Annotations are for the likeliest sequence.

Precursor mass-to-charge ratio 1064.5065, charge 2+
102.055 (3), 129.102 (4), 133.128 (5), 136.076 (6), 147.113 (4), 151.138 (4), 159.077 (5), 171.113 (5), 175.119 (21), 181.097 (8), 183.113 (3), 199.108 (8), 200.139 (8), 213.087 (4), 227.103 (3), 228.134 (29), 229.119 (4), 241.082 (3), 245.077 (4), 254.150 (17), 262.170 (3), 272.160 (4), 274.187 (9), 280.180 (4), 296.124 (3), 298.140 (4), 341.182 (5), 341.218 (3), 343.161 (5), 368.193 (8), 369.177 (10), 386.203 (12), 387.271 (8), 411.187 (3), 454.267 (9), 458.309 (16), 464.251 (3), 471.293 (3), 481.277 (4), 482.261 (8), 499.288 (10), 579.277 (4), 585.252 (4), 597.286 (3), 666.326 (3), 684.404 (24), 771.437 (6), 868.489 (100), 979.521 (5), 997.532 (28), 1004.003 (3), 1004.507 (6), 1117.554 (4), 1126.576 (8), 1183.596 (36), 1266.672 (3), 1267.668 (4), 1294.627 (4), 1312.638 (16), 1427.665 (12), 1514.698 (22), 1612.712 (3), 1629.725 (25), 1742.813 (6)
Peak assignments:
m/z 175.119: y1 +R
m/z 274.187: y2 +V
m/z 387.271: y3 +L
m/z 458.309: y4 +A
m/z 684.404: y6 +PE
m/z 771.437: y7 +S
m/z 868.489: y8 +P
m/z 997.532: y9 +E
m/z 1126.576: y10 +E
m/z 1183.596: y11 +G
m/z 1312.638: y12 +E
m/z 1427.665: y13 +D
m/z 1514.698: y14 +S
m/z 1629.725: y15 +D
m/z 1742.813: y16 +L
m/z 159.077: b2 +GT
m/z 272.160: b3 +L
m/z 386.203: b4 +N
m/z 499.288: b5 +L
m/z 979.521: y9-18
m/z 1294.627: y12-18
m/z 1612.712: y15-17
m/z 254.150: b3-18
m/z 368.193: b4-18
m/z 369.177: b4-17
m/z 481.277: b5-18
m/z 482.261: b5-17
m/z 597.286: b6-17
m/z 471.293: a5
m/z 199.108: int(EP-28)
m/z 200.139: int(LN-28)
m/z 227.103: int(EP)
m/z 228.134: int(LN)
m/z 229.119: int(LD)
m/z 245.077: int(DE)
m/z 298.140: int(PEA)
m/z 341.218: int(LNL)
m/z 343.161: int(NLD)
m/z 411.187: int(EPSP)
m/z 102.055: imm. E
Proposed sequence: GTLNLDSDEGEEPSPEALVR (99%)
Modifications: none
Elemental formula: C88H142N24O37
Monoisotopic mass: 2126.9968 Da
Precursor error: +0.8 ppm
Bond coverage: 17 of 19
Protein match: Serine/threonine-protein kinase SIK3 (SIK3, Q9Y2K2)
Organism: Homo sapiens
Measured neutral mass: 2126.998 Da
Order not shown by the fragments: G1-T2, P15-E16

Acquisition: This sample is of Homo sapiens origin. Fragmented by HCD.